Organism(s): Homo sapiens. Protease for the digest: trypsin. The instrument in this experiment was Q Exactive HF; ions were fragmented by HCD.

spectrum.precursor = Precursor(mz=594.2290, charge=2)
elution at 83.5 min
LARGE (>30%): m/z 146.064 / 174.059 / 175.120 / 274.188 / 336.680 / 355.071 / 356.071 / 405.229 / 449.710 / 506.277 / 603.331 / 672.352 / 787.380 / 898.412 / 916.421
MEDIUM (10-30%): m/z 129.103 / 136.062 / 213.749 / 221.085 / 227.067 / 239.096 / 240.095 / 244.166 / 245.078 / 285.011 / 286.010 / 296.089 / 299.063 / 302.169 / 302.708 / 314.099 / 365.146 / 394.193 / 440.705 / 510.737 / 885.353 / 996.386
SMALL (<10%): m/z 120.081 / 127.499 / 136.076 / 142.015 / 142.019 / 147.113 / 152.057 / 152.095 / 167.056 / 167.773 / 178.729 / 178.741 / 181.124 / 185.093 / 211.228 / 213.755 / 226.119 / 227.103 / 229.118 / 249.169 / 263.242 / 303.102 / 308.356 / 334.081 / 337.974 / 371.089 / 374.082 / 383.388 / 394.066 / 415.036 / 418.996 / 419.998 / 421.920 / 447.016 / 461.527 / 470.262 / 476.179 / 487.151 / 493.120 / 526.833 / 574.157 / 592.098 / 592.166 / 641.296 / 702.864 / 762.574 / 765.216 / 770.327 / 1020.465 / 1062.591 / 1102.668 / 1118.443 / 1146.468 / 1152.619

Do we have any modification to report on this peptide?
Yes, this peptide carries acetylation on the N-terminus and phosphorylation on S4.

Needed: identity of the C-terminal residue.
Arginine (R)

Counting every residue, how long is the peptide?
It contains 9 residues.

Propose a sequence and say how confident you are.
(+42.01)-MEDS(+79.97)PTMVR (high)

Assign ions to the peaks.
a1 = 146.064, b1 = 174.059, y1 = 175.120, int(ED-18) = 227.067, int(ED) = 245.078, y2 = 274.188, y5^2 = 302.169, b2 = 303.102, y6-98^2 = 336.680, y7-98^2 = 394.193, y3 = 405.229, b4-98 = 487.151, y4 = 506.277, y5 = 603.331, y6-98 = 672.352, b6-18 = 765.216, y6 = 770.327, y7-98 = 787.380, y7 = 885.353, y8-98 = 916.421, y8-18 = 996.386

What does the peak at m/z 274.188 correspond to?
It is y2 at m/z 274.188: the last 2 residues (VR), charge 1+.

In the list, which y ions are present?
y1, y2, y3, y4, y5, y6 and y7.